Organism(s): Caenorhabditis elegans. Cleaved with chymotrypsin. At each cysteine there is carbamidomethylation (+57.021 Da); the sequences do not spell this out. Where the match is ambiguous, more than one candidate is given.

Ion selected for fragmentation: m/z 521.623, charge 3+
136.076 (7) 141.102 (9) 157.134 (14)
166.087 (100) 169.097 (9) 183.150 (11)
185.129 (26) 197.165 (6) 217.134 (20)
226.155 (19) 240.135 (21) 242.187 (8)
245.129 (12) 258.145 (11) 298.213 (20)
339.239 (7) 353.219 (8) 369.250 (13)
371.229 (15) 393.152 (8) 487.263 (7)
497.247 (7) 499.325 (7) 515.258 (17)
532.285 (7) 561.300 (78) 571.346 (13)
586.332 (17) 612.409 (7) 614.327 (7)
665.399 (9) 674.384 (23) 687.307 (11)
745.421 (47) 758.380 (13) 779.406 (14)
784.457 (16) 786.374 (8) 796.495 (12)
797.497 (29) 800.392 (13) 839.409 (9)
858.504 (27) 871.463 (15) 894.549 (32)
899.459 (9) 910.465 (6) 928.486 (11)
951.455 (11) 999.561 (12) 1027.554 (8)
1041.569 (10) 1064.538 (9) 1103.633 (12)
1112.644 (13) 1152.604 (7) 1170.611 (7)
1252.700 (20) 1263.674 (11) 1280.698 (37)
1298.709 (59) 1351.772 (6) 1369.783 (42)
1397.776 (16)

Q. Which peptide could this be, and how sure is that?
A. KEIKLGDVRDGSVF (prob. 0.99)

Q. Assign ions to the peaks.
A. {"y(1) +F": 166.09, "y(7)": 779.41, "y(9) +GD": 951.46, "y(10) +L": 1064.54, "b(2) +KE": 258.15, "b(3) +I": 371.23, "b(4) +K": 499.33, "b(5) +L": 612.41, "b(7) +GD": 784.46, "b(12)": 1298.71, "b(13) +V": 1397.78, "b(2)-H2O": 240.14, "b(3)-H2O": 353.22, "b(12)-H2O": 1280.70, "a(13)": 1369.78}

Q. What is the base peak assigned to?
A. At m/z 166.087 the ion is y(1), which denotes the last residue (F), charge 1+.

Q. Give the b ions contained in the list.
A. b2, b3, b4, b5, b7, b12 and b13.

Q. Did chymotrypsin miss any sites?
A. Yes, 1: after L5.

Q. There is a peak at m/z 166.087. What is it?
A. m/z 166.087, ion y(1), the last residue (F), charge 1+.